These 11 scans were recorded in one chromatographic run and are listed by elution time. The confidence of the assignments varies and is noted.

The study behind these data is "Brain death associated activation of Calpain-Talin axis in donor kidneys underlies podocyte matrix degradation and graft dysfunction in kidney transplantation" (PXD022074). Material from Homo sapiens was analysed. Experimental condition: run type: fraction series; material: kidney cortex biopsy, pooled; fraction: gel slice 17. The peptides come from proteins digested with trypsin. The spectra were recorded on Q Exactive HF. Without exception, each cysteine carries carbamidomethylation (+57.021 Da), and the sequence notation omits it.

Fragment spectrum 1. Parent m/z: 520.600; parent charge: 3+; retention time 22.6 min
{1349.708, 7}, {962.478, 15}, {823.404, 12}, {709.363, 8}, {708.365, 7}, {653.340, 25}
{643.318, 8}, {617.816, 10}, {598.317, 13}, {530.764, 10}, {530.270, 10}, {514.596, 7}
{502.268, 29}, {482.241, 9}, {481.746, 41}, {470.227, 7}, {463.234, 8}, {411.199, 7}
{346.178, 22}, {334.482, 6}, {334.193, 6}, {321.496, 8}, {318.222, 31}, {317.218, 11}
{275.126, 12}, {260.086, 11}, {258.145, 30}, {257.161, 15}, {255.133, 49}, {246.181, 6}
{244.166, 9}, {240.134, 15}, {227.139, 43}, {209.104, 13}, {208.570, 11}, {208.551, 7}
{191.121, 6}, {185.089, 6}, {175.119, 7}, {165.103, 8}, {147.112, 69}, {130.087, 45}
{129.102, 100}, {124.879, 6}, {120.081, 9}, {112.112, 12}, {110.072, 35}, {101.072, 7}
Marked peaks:
y1	147.112
y5	598.317
y10 2+	617.816
y11 2+	653.340
b2	255.133
b4	463.234
b8	962.478
b8 2+	481.746
b9 2+	530.270
b11 2+	643.318
y1-H2O	129.102
y1-NH3	130.087
y2-H2O	257.161
y2-NH3	258.145
y6-H2O	708.365
a1	112.112
a2	227.139
precursor-H2O 3+	514.596
int(AH)	209.104
immonium Q	101.072
immonium H	110.072
Possible sequences:
#1 [Delta:H(2)C(2)]-IDAHNTRQPPEQK 0.90
PTMs: an acetaldehyde adduct on the N-terminus
Precursor neutral mass: 1558.778 Da

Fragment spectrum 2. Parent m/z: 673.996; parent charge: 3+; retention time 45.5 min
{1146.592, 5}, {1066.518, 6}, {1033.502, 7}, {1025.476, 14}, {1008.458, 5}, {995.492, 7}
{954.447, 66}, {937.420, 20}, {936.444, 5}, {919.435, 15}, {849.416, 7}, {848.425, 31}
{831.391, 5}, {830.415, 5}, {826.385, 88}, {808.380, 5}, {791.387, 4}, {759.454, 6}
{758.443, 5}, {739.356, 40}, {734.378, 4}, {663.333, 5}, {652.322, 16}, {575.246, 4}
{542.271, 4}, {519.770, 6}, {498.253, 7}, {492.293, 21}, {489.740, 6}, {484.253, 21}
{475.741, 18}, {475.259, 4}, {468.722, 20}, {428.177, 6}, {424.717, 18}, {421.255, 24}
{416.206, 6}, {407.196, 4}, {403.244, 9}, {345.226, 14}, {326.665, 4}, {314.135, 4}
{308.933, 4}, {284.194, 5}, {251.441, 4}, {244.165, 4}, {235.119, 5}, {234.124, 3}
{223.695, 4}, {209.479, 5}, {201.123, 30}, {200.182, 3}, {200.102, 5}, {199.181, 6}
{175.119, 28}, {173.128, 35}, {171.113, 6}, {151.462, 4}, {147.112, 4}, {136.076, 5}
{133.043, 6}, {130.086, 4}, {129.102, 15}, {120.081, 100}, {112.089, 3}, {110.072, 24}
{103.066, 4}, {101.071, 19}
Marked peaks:
y1	175.119
y3	345.226
y4	492.293
y5	652.322
y5 2+	326.665
y6	739.356
y7	826.385
y8	954.447
y9	1025.476
b1	171.113
b2	284.194
b3	421.255
b6	734.378
b7	848.425
b7 2+	424.717
b8	995.492
b8 2+	498.253
y7-H2O	808.380
y8-NH3	937.420
y8-H2O 2+	468.722
y9-NH3	1008.458
b3-H2O	403.244
b7-H2O	830.415
b7-NH3	831.391
b7-NH3 2+	416.206
b8-NH3 2+	489.740
int(AQ)	200.102
int(HP)	235.119
int(PTD)	314.135
int(PTDN)	428.177
int(PTDNF)	575.246
immonium Q	101.071
immonium H	110.072
immonium F	120.081
immonium C(cam)	133.043
Possible sequences:
#1 [Acetyl]-KLHPTDNFAQSSCFGLR 0.80
#2 K[Acetyl]LHPTDNFAQSSCFGLR 0.10
The doubt is over which residue is modified.
Precursor neutral mass: 2018.966 Da

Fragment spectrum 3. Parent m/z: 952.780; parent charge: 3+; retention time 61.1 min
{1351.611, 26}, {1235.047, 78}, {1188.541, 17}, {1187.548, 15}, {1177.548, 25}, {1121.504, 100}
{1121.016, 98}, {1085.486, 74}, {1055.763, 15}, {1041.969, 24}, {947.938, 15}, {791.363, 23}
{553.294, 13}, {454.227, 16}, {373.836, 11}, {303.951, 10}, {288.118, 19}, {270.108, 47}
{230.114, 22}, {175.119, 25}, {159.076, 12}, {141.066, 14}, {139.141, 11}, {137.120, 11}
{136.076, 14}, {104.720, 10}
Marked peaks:
y1	175.119
y13 2+	791.363
y16 2+	947.938
y18 2+	1041.969
y19 2+	1085.486
y20 2+	1121.016
y21 2+	1177.548
y22 2+	1235.047
b2	159.076
b3	288.118
b2-H2O	141.066
b3-H2O	270.108
immonium Y	136.076
Possible sequences:
#1 GTEVDIASGMAIEGMCYAQNIPTRDR at M+1 0.90
PTMs: only the fixed ones
Molecular formula: C117H191N35O42S3
Precursor neutral mass: 2855.318 Da (M+1 peak)

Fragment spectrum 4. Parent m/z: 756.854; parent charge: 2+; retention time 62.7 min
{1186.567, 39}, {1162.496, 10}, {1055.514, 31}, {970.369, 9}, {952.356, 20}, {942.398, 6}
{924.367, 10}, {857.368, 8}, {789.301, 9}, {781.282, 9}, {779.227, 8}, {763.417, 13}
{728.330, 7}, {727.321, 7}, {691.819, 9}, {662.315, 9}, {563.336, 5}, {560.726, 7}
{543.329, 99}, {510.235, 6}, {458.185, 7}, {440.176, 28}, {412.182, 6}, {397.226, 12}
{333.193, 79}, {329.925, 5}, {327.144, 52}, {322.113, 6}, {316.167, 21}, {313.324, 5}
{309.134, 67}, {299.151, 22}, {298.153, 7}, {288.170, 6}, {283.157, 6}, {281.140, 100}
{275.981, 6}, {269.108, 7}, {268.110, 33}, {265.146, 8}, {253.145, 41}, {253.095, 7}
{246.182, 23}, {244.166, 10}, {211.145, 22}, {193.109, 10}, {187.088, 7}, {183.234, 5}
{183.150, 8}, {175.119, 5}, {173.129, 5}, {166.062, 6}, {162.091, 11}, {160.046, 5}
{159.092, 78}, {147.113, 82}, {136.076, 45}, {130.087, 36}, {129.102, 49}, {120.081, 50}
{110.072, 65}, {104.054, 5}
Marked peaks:
y1	147.113
y2	333.193
y4	543.329
y6	763.417
y8	1055.514
y9	1186.567
y10 2+	662.315
b2	327.144
b3	458.185
b7	970.369
y1-H2O	129.102
y1-NH3	130.087
y2-NH3	316.167
b2-H2O	309.134
b3-H2O	440.176
b6-H2O	789.301
b7-H2O	952.356
b9-H2O	1162.496
a1	162.091
a2	299.151
int(PL-CO)	183.150
int(PL)	211.145
int(HM)	269.108
int(PLW)	397.226
immonium M	104.054
immonium H	110.072
immonium F	120.081
immonium Y	136.076
immonium W	159.092
Possible sequences:
#1 [Acetyl]-FHMYEGYPLWK 0.80
Precursor neutral mass: 1511.693 Da

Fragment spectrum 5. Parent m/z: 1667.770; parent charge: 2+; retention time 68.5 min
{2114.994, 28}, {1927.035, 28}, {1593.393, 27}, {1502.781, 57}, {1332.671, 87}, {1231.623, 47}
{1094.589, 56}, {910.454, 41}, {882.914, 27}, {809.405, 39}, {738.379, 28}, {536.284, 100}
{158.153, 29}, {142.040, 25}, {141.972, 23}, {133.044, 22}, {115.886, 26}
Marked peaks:
y4	536.284
y6	738.379
y7	809.405
y8	910.454
y10	1094.589
y11	1231.623
y12	1332.671
y14	1502.781
y18	1927.035
Possible sequences:
#1 METYCSSGSTDTSPVIDAVTHALTATTPYTR at M+1 0.90
PTMs: only the fixed ones
Molecular formula: C140H221N37O53S2
Precursor neutral mass: 3333.525 Da (M+1 peak)

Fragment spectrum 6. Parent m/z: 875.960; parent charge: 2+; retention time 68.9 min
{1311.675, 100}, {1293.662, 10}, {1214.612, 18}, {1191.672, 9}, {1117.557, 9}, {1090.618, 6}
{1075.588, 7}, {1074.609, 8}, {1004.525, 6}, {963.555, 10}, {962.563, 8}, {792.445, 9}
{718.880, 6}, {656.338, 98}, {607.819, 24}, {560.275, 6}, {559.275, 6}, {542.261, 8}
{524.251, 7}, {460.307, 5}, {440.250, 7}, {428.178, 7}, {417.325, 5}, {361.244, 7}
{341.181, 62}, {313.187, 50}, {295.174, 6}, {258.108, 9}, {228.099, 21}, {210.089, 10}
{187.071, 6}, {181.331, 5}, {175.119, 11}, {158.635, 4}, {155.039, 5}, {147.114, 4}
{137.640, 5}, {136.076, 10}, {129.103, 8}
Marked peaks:
y1	175.119
y9	1117.557
y9 2+	559.275
y10	1214.612
y10 2+	607.819
y11	1311.675
y11 2+	656.338
b2	228.099
b3	341.181
b4	440.250
y11-H2O	1293.662
b2-H2O	210.089
a3	313.187
Possible sequences:
#1 [Acetyl]-QGIVPPGLTENELWR 0.40
Precursor neutral mass: 1749.905 Da

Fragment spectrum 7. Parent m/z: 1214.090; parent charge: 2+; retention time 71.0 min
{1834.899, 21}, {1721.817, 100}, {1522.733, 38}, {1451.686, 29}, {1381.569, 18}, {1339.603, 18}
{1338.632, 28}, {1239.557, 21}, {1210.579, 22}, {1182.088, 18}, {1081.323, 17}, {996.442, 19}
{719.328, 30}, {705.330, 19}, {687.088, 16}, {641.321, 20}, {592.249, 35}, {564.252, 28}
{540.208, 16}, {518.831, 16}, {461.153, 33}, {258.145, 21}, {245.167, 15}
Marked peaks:
y6	719.328
y8	996.442
y10	1210.579
y11	1338.632
y12	1451.686
y13	1522.733
y15	1721.817
y16	1834.899
b5	592.249
b6	705.330
y2-H2O	258.145
b4-H2O	461.153
a5	564.252
Possible sequences:
#1 EMAM[Oxidation]LIAQALQTINYGRDDEK at M+1 0.45
#2 EM[Oxidation]AMLIAQALQTINYGRDDEK at M+1 0.45
The doubt is over which residue is modified.
Precursor neutral mass: 2426.165 Da (M+1 peak)

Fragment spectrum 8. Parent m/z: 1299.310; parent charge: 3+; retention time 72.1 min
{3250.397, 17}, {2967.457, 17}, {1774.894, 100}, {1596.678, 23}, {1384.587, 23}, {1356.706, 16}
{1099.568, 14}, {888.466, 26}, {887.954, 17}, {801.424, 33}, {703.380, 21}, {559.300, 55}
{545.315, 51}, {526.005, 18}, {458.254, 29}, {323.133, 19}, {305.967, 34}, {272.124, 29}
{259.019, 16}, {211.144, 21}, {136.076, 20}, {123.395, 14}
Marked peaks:
y3	458.254
y4	559.300
y6	801.424
y9	1099.568
y12	1356.706
y16	1774.894
y16 2+	887.954
b3	272.124
b12	1384.587
b14	1596.678
int(PI)	211.144
immonium Y	136.076
Possible sequences:
#1 GDVICYYGNRGEPDPIVLTPGTYGLSNALLETPWR at M+2 0.90
PTMs: only the fixed ones
Molecular formula: C175H265N45O54S
Precursor neutral mass: 3894.908 Da (M+2 peak)

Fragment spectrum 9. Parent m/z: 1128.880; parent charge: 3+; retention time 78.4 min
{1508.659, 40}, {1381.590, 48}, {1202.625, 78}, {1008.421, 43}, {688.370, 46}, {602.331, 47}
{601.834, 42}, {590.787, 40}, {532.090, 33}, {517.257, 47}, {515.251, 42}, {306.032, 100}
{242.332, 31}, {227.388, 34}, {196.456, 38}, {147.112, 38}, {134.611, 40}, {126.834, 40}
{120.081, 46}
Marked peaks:
y1	147.112
y6	688.370
y8	1008.421
y12	1508.659
b10 2+	517.257
b11 2+	590.787
immonium F	120.081
Possible sequences:
#1 ALGHDSPLNQFLAGAAAGAIQCVICCPMELAK at M+1 0.55
Precursor neutral mass: 3383.618 Da (M+1 peak)

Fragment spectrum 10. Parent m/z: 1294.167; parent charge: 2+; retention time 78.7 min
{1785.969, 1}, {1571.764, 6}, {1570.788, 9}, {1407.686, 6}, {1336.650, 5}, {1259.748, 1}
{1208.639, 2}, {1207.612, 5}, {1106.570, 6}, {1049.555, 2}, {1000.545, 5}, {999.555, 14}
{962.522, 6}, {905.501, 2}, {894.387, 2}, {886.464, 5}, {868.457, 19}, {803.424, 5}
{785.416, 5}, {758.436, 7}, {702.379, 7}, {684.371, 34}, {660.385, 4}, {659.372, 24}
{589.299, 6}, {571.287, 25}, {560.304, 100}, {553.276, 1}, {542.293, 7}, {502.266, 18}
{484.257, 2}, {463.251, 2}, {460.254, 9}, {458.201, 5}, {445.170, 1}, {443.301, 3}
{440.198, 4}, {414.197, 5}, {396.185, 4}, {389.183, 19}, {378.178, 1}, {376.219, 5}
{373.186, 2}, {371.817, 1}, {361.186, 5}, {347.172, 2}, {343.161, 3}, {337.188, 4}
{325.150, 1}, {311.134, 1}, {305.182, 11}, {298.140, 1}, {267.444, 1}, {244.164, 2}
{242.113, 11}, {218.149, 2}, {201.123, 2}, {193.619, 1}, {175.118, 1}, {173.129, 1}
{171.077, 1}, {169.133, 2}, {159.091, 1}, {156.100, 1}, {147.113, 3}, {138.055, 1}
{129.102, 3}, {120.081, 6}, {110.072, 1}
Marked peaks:
y1	147.113
y2	218.149
y3	305.182
y4	376.219
y5	463.251
y6	560.304
y7	659.372
y8	758.436
y9	905.501
y10	962.522
y11	1049.555
y12	1106.570
y13	1207.612
y14	1336.650
y15	1407.686
y16	1570.788
b2	171.077
b3	242.113
b4	389.183
b5	502.266
b6	589.299
b7	702.379
b8	803.424
y1-H2O	129.102
y2-NH3	201.123
y6-H2O	542.293
b5-H2O	484.257
b6-H2O	571.287
b7-H2O	684.371
b8-H2O	785.416
b9-H2O	886.464
b10-H2O	999.555
a4	361.186
int(PSAS)	343.161
int(PSASA)	414.197
immonium F	120.081
Possible sequences:
#1 [Acetyl]-GAAFLSITTIYAETGSGFVVPSASAK 0.90
PTMs: acetylation on the N-terminus
Molecular formula: C118H183N27O38
Precursor neutral mass: 2586.319 Da

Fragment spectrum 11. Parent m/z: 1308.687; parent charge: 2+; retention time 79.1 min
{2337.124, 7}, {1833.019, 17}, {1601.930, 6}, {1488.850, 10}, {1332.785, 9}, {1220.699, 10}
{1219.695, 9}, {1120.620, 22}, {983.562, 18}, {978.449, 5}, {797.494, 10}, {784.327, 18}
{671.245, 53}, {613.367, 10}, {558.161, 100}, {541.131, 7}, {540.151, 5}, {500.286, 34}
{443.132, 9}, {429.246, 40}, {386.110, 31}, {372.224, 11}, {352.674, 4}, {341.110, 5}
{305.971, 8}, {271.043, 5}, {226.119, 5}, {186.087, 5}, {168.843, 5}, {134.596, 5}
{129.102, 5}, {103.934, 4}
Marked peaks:
y3	372.224
y4	429.246
y5	500.286
y6	613.367
y8	797.494
y9	983.562
y10	1120.620
y11	1219.695
y12	1332.785
y14	1488.850
y15	1601.930
y18	1833.019
b4	386.110
b5	443.132
b6	558.161
b7	671.245
b8	784.327
y1-H2O	129.102
b6-H2O	540.151
b6-NH3	541.131
int(PQ)	226.119
int(GQ[Ammonia-loss]GD)	341.110
y11 13C	1220.699
Possible sequences:
#1 CGGQ[Ammonia-loss]GDLLSGSLGVLVHWALLAGPQK 0.70
Precursor neutral mass: 2615.359 Da